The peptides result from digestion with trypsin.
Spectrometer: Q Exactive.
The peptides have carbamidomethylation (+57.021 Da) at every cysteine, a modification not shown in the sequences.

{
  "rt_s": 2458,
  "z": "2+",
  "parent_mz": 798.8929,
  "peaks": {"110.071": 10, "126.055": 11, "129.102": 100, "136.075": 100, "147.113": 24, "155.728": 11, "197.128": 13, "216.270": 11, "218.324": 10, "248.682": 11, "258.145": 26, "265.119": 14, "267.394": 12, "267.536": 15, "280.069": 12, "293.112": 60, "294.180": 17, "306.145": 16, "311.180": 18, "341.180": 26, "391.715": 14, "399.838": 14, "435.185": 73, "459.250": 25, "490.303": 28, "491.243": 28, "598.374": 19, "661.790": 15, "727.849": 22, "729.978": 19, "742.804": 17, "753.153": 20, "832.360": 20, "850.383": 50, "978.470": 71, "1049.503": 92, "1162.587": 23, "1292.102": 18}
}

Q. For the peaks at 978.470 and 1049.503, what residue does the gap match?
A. The difference is 71.033, which corresponds to alanine (A), residue mass 71.037.

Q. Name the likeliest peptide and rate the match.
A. AAYEIAKETESEQK [secure, 99%]

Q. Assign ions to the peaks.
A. 136.075 immonium Y, 129.102 y1-H2O, 1049.503 y9, 435.185 b4, 978.470 y8, 293.112 int YE, 850.383 y7, 491.243 y4, 258.145 y2-NH3, 147.113 y1, 1162.587 y10, 727.849 y12++, 832.360 y7-H2O, 306.145 b3, 265.119 int YE-CO

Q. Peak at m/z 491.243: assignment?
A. You are looking at y4 at m/z 491.243, which corresponds to the last 4 residues (SEQK), charge 1+.

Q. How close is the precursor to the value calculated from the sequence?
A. Using the theoretical m/z of 798.8912, one obtains an error of +2.1 ppm.

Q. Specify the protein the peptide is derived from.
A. Coatomer subunit beta' (MEDL_13517, A0A8S3QQF2), residues 619 to 632 (not unique: other genes encoding it, 1).

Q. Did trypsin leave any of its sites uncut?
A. The chain stayed uncut after K7, which makes 1.